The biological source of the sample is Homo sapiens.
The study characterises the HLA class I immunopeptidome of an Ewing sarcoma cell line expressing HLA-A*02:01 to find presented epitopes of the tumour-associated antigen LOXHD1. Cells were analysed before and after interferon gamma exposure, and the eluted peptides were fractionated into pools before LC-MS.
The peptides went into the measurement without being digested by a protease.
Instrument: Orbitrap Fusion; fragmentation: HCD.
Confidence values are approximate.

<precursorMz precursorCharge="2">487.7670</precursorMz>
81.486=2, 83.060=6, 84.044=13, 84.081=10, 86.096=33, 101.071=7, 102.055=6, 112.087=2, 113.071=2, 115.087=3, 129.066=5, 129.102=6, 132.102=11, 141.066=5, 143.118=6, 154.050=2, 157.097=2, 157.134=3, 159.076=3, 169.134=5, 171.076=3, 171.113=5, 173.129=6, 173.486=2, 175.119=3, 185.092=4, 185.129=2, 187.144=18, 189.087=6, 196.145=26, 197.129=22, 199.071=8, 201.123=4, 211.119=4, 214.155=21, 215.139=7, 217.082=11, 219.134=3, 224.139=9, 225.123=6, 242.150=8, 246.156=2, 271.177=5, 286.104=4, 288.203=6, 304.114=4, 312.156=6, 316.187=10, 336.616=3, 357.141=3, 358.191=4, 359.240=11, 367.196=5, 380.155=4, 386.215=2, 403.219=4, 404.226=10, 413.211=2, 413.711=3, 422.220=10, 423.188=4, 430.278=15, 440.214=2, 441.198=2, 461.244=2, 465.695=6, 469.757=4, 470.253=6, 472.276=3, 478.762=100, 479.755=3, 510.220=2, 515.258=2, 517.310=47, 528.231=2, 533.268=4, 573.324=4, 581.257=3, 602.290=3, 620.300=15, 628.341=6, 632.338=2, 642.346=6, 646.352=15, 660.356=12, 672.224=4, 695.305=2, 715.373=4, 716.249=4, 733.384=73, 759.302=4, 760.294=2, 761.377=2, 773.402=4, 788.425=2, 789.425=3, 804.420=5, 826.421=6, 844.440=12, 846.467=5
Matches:
1) QLSESAARL (prob. 99%)
Mods: none
Monoisotopic mass: 973.5193 Da
Precursor error: +0.2 ppm
Intensity explained: 61%
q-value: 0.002
Taxon: Homo sapiens
Observed mass: 973.519 Da
Stretches of unproven order: none
Marked peaks: {"immonium E-H2O": 84.04, "immonium L/I": 86.10, "a1": 101.07, "immonium E": 102.06, "immonium R-NH3": 112.09, "y1": 132.10, "internal SA-H2O": 141.07, "internal SA": 159.08, "internal LS-CO": 173.13, "internal SE-CO": 189.09, "internal SE-H2O": 199.07, "internal LS": 201.12, "a2": 214.16, "internal SE": 217.08, "b2-H2O": 224.14, "b2-NH3": 225.12, "b2": 242.15, "y2-NH3": 271.18, "internal SES-H2O": 286.10, "y2": 288.20, "internal SES": 304.11, "b3-NH3": 312.16, "y7-H2O(2+)": 358.19, "y3": 359.24, "y7(2+)": 367.20, "internal SAAR": 386.22, "b8-H2O(2+)": 413.21, "b8-NH3(2+)": 413.71, "b8(2+)": 422.22, "y4": 430.28, "b4-H2O": 440.21, "b4-NH3": 441.20, "p-H2O(2+)": 478.76, "y5": 517.31, "b5-NH3": 528.23, "y6-H2O": 628.34, "y6": 646.35, "y7-H2O": 715.37, "y7": 733.38, "y8": 846.47}
Likely co-fragmented peptide: KTIETSPSL (2+, m/z 488.27): y2 219.13, y3 316.19, y4 403.22, b4 472.28, b5 573.32, b6 660.36, b8 844.44